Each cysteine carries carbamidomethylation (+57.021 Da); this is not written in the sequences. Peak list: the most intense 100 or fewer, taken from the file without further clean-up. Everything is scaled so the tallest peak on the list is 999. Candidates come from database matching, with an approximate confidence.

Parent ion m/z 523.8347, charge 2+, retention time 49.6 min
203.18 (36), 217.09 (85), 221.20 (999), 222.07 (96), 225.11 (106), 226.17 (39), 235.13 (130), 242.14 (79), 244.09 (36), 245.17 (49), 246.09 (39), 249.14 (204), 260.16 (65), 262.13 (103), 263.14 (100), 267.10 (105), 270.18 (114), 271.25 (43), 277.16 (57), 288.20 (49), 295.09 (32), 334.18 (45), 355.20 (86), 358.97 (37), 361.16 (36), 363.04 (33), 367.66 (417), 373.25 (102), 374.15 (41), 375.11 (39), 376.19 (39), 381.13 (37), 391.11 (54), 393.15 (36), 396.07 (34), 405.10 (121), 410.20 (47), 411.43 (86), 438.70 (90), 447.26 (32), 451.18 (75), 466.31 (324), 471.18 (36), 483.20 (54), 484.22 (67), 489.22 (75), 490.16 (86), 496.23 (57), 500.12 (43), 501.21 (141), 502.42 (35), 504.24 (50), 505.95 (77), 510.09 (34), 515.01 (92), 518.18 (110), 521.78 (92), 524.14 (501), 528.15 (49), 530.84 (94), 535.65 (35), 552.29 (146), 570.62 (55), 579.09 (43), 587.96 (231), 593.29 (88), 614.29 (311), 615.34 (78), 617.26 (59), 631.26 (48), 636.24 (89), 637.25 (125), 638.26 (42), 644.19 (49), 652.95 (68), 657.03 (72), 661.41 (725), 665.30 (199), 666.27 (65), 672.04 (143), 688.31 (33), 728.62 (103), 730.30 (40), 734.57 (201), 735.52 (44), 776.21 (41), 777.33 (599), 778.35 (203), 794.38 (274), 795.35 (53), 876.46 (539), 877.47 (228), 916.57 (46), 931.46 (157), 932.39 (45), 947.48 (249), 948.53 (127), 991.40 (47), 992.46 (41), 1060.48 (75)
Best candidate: VAVYLQLLK [0.99]
Monoisotopic mass: 1045.6536 Da
Mass error: +1.2 ppm
Explained intensity: 29%
From protein: Rap phosphatase (rapP, R9RWQ9)
Location: 51-59
Peak annotations:
260.16	y2
270.18	b3
355.20	y3-H2O
373.25	y3
405.10	a4
438.70	y7^2
483.20	y4-H2O
484.22	y4-NH3
501.21	y4
515.01	precursor-H2O^2
518.18	a5
528.15	b5-H2O
614.29	y5
615.34	y5 M+1
777.33	y6
778.35	y6 M+1
876.46	y7
877.47	y7 M+1
947.48	y8
948.53	y8 M+1

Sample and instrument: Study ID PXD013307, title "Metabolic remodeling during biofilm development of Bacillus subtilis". Organism: Bacillus subtilis subsp. subtilis NCIB 3610 = ATCC 6051 = DSM 10. The sample: strain: NCIB 3610; material: pellicle biofilm cells; time: 28 h. The peptides come from proteins digested with trypsin. Spectra were acquired by HCD fragmentation. Fragment m/z values are accurate only to about 0.5.